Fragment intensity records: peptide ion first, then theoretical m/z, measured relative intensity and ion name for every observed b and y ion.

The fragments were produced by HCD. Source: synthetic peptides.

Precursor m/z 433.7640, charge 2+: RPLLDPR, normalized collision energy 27
175.119:597 [y1];
254.161:191 [b2];
272.172:10000 [y2];
595.356:9688 [b5]

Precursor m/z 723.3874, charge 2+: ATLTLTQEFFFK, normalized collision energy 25
147.113:2141 [y1];
173.092:1522 [b2];
286.176:1033 [b3];
294.181:2167 [y2];
387.224:2661 [b4];
441.250:1483 [y3];
500.308:1001 [b5];
588.318:2219 [y4];
637.345:2585 [y10++];
717.361:3342 [y5];
845.419:3516 [y6];
946.467:10000 [y7];
1059.551:6182 [y8];
1160.599:5366 [y9];
1273.683:1377 [y10]

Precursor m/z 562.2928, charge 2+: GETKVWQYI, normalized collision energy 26
132.102:4189 [y1];
187.071:2393 [b2];
295.165:7271 [y2];
415.214:2380 [b7++];
423.224:552 [y3];
496.745:826 [b8++];
515.282:2300 [b5];
609.303:542 [y4];
701.362:2288 [b6];
829.420:10000 [b7];
836.466:551 [y6];
937.514:1995 [y7];
992.484:4219 [b8]